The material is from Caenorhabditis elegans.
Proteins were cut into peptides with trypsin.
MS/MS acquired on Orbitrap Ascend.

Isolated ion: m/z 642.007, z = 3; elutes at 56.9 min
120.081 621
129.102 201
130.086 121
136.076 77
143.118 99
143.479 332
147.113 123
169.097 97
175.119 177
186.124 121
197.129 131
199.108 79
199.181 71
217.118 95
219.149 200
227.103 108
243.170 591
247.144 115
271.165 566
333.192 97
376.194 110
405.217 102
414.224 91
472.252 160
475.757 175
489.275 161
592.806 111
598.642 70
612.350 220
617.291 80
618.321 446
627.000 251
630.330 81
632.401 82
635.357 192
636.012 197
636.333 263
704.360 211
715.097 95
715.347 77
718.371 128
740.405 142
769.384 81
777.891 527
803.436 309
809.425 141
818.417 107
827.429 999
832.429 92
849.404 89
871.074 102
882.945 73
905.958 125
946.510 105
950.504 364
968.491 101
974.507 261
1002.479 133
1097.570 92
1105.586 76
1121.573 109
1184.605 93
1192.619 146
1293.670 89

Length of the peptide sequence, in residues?
Peptide length = 16 residues.

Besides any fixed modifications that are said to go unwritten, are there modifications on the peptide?
Yes. Modification(s): carbamidomethylation on K11.

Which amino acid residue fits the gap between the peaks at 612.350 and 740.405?
Subtraction gives 128.055, which matches the residue mass of glutamine (Q) (128.059).

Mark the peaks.
175.119 [y1] | 376.194 [y3] | 489.275 [y4] | 618.321 [y5] | 803.436 [y6] | 950.504 [y7] | 475.757 [y7(2+)] | 1097.570 [y8] | 1184.605 [y9] | 592.806 [y9(2+)] | 612.350 [b6] | 740.405 [b7] | 827.429 [b8] | 414.224 [b8(2+)] | 974.507 [b9] | 1121.573 [b10] | 718.371 [b12(2+)] | 472.252 [y4-17] | 809.425 [b8-18] | 405.217 [b8-18(2+)] | 143.118 [a2] | 946.510 [a9] | 636.333 [precursor-17(3+)] | 333.192 [int FK(cam)] | 120.081 [imm F]

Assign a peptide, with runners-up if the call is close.
1. AVRDVAQSFFK(cam)ELNSR - 90%

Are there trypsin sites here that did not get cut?
The number of missed sites is 1: after R3.

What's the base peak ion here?
The signal at m/z 827.429 corresponds to b8, namely the first 8 residues (AVRDVAQS), charge 1+.